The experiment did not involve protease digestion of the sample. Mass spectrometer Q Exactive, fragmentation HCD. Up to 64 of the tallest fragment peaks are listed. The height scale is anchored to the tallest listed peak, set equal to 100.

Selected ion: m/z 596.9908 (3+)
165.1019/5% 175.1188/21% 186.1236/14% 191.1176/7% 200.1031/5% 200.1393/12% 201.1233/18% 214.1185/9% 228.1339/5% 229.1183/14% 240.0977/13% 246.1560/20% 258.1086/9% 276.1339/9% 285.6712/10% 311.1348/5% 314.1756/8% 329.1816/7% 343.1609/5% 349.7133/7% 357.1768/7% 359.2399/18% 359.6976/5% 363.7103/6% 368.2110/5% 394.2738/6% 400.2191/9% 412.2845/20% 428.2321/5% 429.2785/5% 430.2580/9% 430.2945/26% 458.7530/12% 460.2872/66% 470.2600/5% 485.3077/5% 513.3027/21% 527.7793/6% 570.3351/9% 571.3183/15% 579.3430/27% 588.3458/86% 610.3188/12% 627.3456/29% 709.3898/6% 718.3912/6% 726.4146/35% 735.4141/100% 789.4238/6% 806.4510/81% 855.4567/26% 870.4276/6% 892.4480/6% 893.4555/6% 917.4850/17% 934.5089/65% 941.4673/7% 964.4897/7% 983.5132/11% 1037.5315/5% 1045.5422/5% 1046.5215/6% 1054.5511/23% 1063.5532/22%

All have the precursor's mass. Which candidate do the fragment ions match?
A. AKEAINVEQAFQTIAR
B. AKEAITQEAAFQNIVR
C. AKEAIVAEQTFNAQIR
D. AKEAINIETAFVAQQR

Option A.

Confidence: 0.99
Identified fragments: 735.4141 [y6]; 588.3458 [y5]; 806.4510 [y7]; 460.2872 [y4]; 934.5089 [y8]; 726.4146 [b7]; 627.3456 [b6]; 855.4567 [b8]; 1054.5511 [b10]; 1063.5532 [y9]; 513.3027 [b5]; 175.1188 [y1]; 246.1560 [y2]; 201.1233 [int(VE-CO)]; 359.2399 [y3]; 917.4850 [y8-NH3]; 571.3183 [y5-NH3]; 229.1183 [int(VE)]; 186.1236 [int(NV-CO)]; 240.0977 [int(EQ-H2O)]; 458.7530 [y8-H2O^2+]; 200.1393 [b2]; 610.3188 [b6-NH3]; 983.5132 [b9]; 285.6712 [y5-H2O^2+]; 276.1339 [int(FQ)]; 214.1185 [int(NV)]; 570.3351 [y5-H2O]; 400.2191 [b4]; 258.1086 [int(EQ)]; 314.1756 [b6^2+]; 329.1816 [b3]; 357.1768 [int(VEQ)]; 709.3898 [b7-NH3]; 789.4238 [y7-NH3]; 718.3912 [y6-NH3]; 527.7793 [b10^2+]; 1046.5215 [y9-NH3]; 363.7103 [b7^2+]; 1045.5422 [y9-H2O]; 228.1339 [int(IN)]; 428.2321 [b8^2+]; 359.6976 [y6-NH3^2+]; 200.1031 [int(QA)]; 368.2110 [y6^2+]; 343.1609 [int(NVE)]; 1037.5315 [b10-NH3]; 485.3077 [a5]